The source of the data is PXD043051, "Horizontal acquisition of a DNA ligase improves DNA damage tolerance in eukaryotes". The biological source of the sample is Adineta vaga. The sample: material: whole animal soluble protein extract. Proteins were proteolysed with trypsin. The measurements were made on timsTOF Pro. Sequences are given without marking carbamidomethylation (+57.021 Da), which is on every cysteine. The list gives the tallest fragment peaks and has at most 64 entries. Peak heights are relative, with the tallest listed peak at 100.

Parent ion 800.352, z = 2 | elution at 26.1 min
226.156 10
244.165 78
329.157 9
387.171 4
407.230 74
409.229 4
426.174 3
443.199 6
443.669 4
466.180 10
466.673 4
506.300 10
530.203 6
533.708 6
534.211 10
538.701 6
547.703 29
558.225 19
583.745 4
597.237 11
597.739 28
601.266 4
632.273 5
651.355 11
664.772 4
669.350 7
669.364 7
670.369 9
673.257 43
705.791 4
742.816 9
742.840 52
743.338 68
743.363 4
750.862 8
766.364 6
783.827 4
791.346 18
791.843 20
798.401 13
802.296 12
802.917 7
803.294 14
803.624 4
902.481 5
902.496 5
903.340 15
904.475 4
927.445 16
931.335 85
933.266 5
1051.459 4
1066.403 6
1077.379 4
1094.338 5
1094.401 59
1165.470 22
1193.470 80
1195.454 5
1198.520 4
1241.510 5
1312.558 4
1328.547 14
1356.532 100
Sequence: no peptide assigned
Neutral mass: 1598.689 Da